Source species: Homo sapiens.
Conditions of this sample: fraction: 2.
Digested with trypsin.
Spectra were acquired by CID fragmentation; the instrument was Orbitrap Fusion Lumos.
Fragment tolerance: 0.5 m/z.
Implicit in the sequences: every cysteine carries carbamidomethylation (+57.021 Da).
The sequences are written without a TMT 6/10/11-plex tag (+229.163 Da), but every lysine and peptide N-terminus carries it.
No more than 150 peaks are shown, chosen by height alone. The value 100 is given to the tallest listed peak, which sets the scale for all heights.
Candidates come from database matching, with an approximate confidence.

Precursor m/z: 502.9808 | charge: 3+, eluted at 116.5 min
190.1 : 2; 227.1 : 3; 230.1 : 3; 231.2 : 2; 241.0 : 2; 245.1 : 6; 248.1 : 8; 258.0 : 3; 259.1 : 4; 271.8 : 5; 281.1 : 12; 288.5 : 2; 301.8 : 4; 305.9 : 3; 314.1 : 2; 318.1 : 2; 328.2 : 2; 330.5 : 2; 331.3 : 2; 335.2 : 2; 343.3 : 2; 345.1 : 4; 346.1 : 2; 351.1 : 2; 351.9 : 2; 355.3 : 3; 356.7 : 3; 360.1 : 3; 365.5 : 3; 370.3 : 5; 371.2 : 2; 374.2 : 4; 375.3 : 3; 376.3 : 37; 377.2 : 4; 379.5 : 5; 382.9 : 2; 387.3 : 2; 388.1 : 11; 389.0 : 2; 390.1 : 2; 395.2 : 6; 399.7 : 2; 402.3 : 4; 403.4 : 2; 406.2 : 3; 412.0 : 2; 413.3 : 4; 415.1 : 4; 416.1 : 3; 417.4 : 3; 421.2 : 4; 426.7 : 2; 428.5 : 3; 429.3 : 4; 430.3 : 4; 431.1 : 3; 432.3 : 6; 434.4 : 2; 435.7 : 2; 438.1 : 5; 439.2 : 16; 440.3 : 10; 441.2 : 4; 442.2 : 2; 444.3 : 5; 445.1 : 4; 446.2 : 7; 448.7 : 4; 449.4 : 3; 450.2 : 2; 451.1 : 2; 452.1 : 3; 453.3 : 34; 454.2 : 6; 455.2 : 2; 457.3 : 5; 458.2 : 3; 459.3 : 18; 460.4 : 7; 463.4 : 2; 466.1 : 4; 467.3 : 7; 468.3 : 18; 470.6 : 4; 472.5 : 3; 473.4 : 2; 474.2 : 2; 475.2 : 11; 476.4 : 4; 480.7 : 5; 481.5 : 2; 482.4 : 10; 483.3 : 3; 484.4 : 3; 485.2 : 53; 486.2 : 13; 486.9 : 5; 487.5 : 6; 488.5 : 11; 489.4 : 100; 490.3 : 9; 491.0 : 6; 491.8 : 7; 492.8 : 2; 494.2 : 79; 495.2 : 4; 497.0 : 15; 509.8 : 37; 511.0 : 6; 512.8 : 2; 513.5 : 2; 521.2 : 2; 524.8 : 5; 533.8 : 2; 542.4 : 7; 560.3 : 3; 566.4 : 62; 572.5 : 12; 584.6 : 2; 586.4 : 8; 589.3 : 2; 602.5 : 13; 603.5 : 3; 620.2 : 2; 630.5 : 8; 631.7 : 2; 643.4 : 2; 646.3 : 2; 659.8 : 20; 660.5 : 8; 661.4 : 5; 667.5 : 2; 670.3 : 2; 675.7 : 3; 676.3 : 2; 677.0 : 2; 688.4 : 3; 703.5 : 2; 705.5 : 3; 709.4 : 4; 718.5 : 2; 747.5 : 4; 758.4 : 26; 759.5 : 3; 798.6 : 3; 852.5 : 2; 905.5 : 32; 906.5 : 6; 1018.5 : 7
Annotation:
mz,ion
343.3,b1
376.3,y1
377.2,y1+i
402.3,a2
453.3,b6^2
489.4,y2
490.3,y2+i
497.0,parent-H2O^3
509.8,b7^2
566.4,b8^2
602.5,y3
603.5,y3+i
643.4,b4
758.4,b5
759.5,b5+i
905.5,b6
906.5,b6+i
1018.5,b7
Interpretation: ISVNDFIIK 90%; alternatively TQIFPTTIK 10%
Different peptides fit this precursor.
Matched intensity: 36%
Bond coverage: 6 of 8
Measured neutral mass: 1505.921 Da
Order not shown by the fragments: S2-N4